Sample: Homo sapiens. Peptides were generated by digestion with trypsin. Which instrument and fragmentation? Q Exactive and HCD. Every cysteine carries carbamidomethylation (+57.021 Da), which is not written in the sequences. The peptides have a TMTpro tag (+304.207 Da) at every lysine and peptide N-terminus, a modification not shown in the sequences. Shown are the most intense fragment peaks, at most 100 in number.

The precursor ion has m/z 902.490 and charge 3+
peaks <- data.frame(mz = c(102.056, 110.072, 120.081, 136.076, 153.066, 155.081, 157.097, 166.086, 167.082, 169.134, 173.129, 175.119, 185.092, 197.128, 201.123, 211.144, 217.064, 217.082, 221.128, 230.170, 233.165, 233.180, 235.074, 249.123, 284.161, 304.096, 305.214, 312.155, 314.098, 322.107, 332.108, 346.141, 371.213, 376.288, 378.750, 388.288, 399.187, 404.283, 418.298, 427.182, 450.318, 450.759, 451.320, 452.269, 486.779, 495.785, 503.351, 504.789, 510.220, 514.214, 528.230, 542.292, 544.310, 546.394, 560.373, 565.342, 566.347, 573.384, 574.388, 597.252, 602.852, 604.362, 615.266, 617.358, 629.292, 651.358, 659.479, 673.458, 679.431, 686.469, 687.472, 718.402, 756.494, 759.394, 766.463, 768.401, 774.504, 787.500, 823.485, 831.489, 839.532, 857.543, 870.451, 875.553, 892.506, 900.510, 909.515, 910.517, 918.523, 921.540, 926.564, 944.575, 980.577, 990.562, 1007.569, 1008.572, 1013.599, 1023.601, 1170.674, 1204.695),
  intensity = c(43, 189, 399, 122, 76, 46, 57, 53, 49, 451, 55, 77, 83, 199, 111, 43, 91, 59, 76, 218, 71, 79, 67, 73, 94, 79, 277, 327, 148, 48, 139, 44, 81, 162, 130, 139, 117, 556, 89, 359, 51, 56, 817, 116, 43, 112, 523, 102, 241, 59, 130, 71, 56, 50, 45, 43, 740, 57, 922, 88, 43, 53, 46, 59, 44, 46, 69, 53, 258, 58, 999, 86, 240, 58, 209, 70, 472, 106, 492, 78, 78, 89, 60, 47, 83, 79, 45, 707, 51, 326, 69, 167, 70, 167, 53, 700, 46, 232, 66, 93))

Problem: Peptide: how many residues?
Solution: 20 residues long.

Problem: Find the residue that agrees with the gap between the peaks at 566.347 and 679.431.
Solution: The gap equals 113.084 and corresponds to leucine or isoleucine (L/I), which has a residue mass of 113.084.

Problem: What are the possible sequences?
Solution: VVALSM(ox)SPVDDTFISGSLDK
Certainty: 99%
Next best: none found

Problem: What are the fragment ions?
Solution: imm F = 120.08, internal-SP-CO = 157.10, internal-SP-H2O = 167.08, internal-PV-CO = 169.13, internal-LS-CO = 173.13, internal-SP = 185.09, internal-PV = 197.13, internal-LS = 201.12, internal-SM(ox)-H2O = 217.06, internal-DT = 217.08, internal-TF-CO = 221.13, internal-SM(ox) = 235.07, internal-TF = 249.12, internal-SPV = 284.16, internal-SM(ox)S-H2O = 304.10, tag ion = 305.21, internal-PVD = 312.16, internal-DDT-H2O = 314.10, internal-SM(ox)S = 322.11, internal-DDT = 332.11, a1 = 376.29, internal-SPVD = 399.19, b1 = 404.28, internal-PVDD = 427.18, y1 = 451.32, b2 = 503.35, internal-PVDDT = 528.23, a3 = 546.39, y2 = 566.35, b3 = 574.39, a4 = 659.48, y3 = 679.43, b4 = 687.47, b5-H2O = 756.49, y4 = 766.46, b5 = 774.50, y5 = 823.49, b6-CH4SO = 857.54, y6-H2O = 892.51, y6 = 910.52, b6 = 921.54, b7-CH4SO = 944.58, a7 = 980.58, b7-H2O = 990.56, b7 = 1008.57, y7 = 1023.60, y8 = 1170.67, b9 = 1204.70

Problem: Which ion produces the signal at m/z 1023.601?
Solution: You are looking at y7 at m/z 1023.601, which corresponds to the last 7 residues (ISGSLDK), charge 1+.

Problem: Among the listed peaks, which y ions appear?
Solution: y1, y2, y3, y4, y5, y6, y7 and y8.

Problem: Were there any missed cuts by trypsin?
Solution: None were missed.